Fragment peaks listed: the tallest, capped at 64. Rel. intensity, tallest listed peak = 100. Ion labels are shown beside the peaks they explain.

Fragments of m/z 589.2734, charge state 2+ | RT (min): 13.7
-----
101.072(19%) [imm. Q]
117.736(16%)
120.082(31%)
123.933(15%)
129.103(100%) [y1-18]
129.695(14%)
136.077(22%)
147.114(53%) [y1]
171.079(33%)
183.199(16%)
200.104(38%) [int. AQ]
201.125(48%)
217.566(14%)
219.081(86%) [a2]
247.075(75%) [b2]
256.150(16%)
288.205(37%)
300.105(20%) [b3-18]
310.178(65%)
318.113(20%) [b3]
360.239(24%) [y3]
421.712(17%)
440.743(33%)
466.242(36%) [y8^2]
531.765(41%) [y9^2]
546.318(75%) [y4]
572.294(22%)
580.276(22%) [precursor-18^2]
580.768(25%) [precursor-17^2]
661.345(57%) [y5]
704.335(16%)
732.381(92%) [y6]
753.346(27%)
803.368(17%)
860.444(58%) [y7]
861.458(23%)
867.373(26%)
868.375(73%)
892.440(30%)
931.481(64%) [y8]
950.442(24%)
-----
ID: DMAQADWGRK
Conf.: highly likely, 90%
Modified residues: none | Chemical formula: C49H76N16O16S | Calculated monoisotopic mass: 1176.5346 Da | Explained intensity: 59% | Bonds covered: 8 of 9 | Observed mass: 1176.532 Da | Termini: one end was not made by the enzyme | Residues whose order the peaks leave open: G8-R9

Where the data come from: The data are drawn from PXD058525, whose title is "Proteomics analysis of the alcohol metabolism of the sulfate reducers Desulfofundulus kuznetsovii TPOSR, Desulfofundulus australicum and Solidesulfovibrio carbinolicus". Sample details: material: cells; genotype: wild type; treatment: electron donor: ethanol; dose: 20 mM; medium: sulfate basal medium with cobalt and vitamin B12; time: mid-exponential phase. The protease used was trypsin. Instrument: Orbitrap Exploris 480, HCD.